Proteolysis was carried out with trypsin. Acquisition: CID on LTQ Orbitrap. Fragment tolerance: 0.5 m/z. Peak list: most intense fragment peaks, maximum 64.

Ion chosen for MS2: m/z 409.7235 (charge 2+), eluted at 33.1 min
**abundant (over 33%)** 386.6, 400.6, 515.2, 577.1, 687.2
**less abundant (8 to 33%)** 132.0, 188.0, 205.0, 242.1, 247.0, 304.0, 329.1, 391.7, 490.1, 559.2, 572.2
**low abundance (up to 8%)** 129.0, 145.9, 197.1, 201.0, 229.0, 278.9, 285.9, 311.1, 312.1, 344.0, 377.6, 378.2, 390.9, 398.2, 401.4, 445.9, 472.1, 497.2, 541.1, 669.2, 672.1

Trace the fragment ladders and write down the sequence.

Since the precursor at m/z 409.7235 has charge 2+, its neutral mass is 817.432 Da.

From a start of water plus a proton (19.018), the y ions read from the C-terminal end:
y1 132.0: +113.0 = L/I
y2 247.0: +115.0 = D
y3 304.0: +57.0 = G
y4 490.1: +186.1 = W
y5 577.1: +87.0 = S
The gap from the last y ion to the whole peptide (MH+) is 241.3, which corresponds to a gap that fits K/Q + L/I (order open)

For the b series, read from the N-terminus and start from a proton (1.007):
b2 242.1: +241.1 = a gap that fits K/Q + L/I (order open)
b3 329.1: +87.0 = S
b4 515.2: +186.1 = W
b5 572.2: +57.0 = G
b6 687.2: +115.0 = D
Subtracting water and the last b ion from MH+: 113.2 = L/I

From these steps alone: [gap 241.1]SWGDL. Each L may be isoleucine.

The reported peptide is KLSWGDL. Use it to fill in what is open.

The gap of 241.1 is KL, calculated 241.179.
Whole peptide: calculated 817.433 Da, measured 817.432.

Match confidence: high
Peak annotations:
132.0: y1 +L
247.0: y2 +D
304.0: y3 +G
490.1: y4 +W
577.1: y5 +S
242.1: b2 +KL
329.1: b3 +S
515.2: b4 +W
572.2: b5 +G
687.2: b6 +D
344.0: b6++
285.9: y3-H2O
472.1: y4-H2O
559.2: y5-H2O
672.1: y6-H2O
497.2: b4-H2O
400.6: p-H2O++